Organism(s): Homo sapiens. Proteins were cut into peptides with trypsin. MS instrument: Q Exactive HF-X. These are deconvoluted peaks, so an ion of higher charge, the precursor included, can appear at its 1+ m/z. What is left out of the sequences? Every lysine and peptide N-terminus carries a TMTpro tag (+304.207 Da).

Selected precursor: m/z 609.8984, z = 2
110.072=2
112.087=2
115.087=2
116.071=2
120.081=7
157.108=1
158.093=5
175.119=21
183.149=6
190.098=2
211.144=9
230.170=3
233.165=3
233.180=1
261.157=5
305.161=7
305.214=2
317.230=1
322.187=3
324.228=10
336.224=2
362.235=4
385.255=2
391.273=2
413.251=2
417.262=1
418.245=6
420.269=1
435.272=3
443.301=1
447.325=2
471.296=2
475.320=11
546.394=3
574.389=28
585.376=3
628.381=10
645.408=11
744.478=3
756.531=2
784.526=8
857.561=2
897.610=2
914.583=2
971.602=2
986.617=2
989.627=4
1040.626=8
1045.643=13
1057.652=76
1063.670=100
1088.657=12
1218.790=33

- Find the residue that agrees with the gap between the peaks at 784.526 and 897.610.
  Gap of 113.084 observed, consistent with residue mass 113.084 for leucine or isoleucine (L/I).

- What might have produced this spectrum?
  GLVPILFR 99%

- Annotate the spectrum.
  [(175.119, "y1"), (322.187, "y2"), (435.272, "y3"), (645.408, "y5"), (744.478, "y6"), (857.561, "y7"), (362.235, "b1"), (475.320, "b2"), (574.389, "b3"), (784.526, "b5"), (897.610, "b6"), (157.108, "y1-H2O"), (158.093, "y1-NH3"), (305.161, "y2-NH3"), (417.262, "y3-H2O"), (418.245, "y3-NH3"), (628.381, "y5-NH3"), (447.325, "a2"), (546.394, "a3"), (756.531, "a5"), (1218.790, "precursor"), (324.228, "internal-PIL"), (471.296, "internal-PILF"), (112.087, "immonium R-NH3"), (120.081, "immonium F"), (305.214, "intact tag")]

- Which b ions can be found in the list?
  b1, b2, b3, b5 and b6.

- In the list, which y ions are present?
  y1, y2, y3, y5, y6 and y7.